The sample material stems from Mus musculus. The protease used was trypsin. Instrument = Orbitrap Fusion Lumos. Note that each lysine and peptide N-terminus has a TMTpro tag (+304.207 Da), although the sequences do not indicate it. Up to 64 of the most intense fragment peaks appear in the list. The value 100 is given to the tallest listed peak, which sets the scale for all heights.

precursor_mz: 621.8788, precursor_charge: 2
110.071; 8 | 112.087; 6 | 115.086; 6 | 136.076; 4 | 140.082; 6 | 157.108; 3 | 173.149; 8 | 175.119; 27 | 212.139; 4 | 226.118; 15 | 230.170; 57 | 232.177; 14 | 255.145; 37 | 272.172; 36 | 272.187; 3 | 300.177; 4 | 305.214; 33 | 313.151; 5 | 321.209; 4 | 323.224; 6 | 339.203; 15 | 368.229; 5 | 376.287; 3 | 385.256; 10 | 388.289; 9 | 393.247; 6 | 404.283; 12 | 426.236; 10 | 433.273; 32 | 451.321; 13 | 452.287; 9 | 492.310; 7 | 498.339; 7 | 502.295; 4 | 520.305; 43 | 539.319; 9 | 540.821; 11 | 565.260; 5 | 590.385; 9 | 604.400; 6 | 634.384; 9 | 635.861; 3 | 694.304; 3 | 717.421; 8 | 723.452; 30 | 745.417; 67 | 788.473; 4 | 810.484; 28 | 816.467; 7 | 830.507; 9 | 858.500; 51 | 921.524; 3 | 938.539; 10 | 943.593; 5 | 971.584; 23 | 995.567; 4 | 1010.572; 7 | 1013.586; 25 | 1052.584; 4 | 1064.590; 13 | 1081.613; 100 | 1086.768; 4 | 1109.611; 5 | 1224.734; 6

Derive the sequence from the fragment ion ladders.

From precursor m/z 621.8788 and charge 2+, the neutral mass comes to 1241.743 Da.

y ladder, starting at 19.018 for water plus a proton, read from the C-terminus:
y1 175.119: +156.101 = R
y2 272.172: +97.053 = P
y3 385.256: +113.084 = L/I
y4 498.339: +113.083 = L/I
y6 723.452: +225.113 = perhaps P + Q (order unknown)
y7 810.484: +87.032 = S
Difference between MH+ and the last y ion: 432.27 = Q with the terminal +304.21

b ladder, read from the N-terminal end, beginning with a proton (1.007):
b1 433.273: +432.266 = Q with the terminal +304.21
b2 520.305: +87.032 = S
b4 745.417: +225.112 = perhaps P + Q (order unknown)
b5 858.500: +113.083 = L/I
b6 971.584: +113.084 = L/I
MH+ - H2O - last b ion: 253.16 = perhaps P + R (order unknown)

What the steps support is QS[225.112 Da]LLPR; they leave the rest open. Read L as L or I.

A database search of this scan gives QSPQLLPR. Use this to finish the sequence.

225.112 = PQ (calculated 225.111)
Its calculated mass is 1241.742 Da, and the precursor gives 1241.743.

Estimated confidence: 0.99
Annotated peaks: y1 = 175.119, y2 = 272.172, y3 = 385.256, y4 = 498.339, y6 = 723.452, y7 = 810.484, b1 = 433.273, b2 = 520.305, b4 = 745.417, b5 = 858.500, b6 = 971.584, y1-H2O = 157.108, y2-NH3 = 255.145, y3-NH3 = 368.229, b2-H2O = 502.295, a2 = 492.310, a4 = 717.421, a5 = 830.507, a6 = 943.593, internal PQ = 226.118, internal SPQ = 313.151, internal PQL = 339.203, internal SPQL = 426.236, internal PQLL = 452.287, imm. R-NH3 = 112.087, whole tag = 305.214